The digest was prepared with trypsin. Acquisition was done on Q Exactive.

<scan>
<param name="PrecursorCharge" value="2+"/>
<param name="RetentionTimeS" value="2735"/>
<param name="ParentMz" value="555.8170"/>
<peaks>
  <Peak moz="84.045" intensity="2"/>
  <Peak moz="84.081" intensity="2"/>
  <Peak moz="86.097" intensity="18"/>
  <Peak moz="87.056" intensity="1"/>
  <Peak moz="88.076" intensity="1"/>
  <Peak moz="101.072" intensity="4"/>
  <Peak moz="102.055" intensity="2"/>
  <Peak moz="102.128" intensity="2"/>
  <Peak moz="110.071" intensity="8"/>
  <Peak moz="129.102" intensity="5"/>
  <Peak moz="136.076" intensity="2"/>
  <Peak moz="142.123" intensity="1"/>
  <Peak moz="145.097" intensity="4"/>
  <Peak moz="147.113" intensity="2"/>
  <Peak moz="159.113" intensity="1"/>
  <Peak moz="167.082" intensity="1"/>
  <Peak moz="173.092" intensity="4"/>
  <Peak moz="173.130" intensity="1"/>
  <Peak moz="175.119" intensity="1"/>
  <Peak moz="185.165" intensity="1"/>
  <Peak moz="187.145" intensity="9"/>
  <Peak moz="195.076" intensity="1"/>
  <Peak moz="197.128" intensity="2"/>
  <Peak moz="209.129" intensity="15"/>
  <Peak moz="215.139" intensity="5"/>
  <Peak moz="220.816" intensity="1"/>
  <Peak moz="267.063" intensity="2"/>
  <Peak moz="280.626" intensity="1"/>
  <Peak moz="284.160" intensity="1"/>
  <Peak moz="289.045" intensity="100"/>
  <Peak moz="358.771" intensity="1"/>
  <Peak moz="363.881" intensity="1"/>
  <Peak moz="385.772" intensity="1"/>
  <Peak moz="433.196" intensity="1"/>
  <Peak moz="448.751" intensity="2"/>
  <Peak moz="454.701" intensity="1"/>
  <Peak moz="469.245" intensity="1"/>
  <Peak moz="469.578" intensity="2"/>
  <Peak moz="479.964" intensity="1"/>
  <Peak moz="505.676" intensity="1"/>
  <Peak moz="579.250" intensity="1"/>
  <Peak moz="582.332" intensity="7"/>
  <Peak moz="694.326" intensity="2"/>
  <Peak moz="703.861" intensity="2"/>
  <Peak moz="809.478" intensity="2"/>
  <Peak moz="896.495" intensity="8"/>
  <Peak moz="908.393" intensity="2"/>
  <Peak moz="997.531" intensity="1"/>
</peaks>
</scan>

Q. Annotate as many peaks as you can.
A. {"147.113": "y1", "582.332": "y5", "896.495": "y8", "448.751": "y8^2", "997.531": "y9", "215.139": "b2", "129.102": "y1-H2O", "197.128": "b2-H2O", "284.160": "b3-H2O", "187.145": "a2", "84.081": "immonium K-NH3", "86.097": "immonium L/I", "87.056": "immonium N", "110.071": "immonium H"}

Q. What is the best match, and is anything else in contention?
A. LTSNIANHLK (confidence 0.99)

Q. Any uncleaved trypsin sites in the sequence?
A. Count: 0.

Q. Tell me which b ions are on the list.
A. b2.